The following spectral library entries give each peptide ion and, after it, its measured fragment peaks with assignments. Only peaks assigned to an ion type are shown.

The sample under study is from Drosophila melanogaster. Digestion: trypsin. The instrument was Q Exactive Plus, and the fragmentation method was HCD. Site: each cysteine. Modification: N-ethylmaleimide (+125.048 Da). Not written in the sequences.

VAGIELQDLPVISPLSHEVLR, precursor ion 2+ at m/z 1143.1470
• 171.113 : 4% b(2)
• 175.119 : 13% y(1)
• 215.139 : 5% internal IE-CO
• 228.135 : 8% b(3)
• 242.150 : 4% internal LQ
• 243.134 : 9% internal IE
• 288.204 : 3% y(2)
• 300.155 : 4% internal GIE
• 313.223 : 7% a(4)
• 341.219 : 5% b(4)
• 353.183 : 4% internal ELQ-H2O
• 357.177 : 6% internal LQD
• 371.193 : 7% internal ELQ
• 425.240 : 3% internal DLPV
• 442.266 : 4% a(5)
• 452.251 : 4% b(5)-H2O
• 470.261 : 9% b(5)
• 484.277 : 6% internal IELQ
• 516.316 : 3% y(4)
• 555.351 : 4% a(6)
• 583.345 : 7% b(6)
• 653.374 : 4% y(5)
• 673.897 : 4% y(12)++
• 711.405 : 5% b(7)
• 740.406 : 4% y(6)
• 808.416 : 5% b(8)-H2O
• 826.431 : 20% b(8)
• 939.517 : 12% b(9)
• 950.543 : 18% y(8)
• 1037.574 : 33% y(9)
• 1150.659 : 12% y(10)
• 1248.720 : 3% b(12)
• 1249.738 : 5% y(11)
• 1346.781 : 100% y(12)
• 1459.866 : 19% y(13)
• 1574.895 : 17% y(14)
• 1702.953 : 13% y(15)
• 1816.043 : 5% y(16)
• 1945.075 : 4% y(17)
Assignment confidence: 99%